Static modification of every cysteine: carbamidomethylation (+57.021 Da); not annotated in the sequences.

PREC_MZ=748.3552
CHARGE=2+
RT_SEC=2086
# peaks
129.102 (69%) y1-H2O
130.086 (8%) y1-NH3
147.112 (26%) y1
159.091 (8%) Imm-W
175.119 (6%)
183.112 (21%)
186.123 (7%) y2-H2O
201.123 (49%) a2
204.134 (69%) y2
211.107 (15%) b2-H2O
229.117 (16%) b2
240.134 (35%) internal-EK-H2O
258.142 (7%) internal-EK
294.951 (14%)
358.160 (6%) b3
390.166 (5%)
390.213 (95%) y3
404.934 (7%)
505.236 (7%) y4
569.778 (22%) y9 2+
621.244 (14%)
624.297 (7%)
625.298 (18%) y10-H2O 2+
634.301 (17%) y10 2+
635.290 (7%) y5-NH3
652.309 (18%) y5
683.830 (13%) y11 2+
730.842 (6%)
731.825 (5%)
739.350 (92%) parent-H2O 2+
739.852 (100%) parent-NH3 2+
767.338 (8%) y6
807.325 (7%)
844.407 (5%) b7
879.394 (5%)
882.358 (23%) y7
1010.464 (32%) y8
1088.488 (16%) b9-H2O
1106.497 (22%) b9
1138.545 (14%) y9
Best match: EVEKKDDFDWGK [0.99]
Bond coverage: 11 of 11
From protein: Gamma-tubulin complex component 5 (TUBGCP5, Q96RT8)
Position in protein: 134-145
Organism: Homo sapiens
Measured neutral mass: 1494.696 Da
Order taken from the database: none

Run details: Taxonomy: Homo sapiens. The peptides result from digestion with trypsin. Ion dissociation was performed by HCD.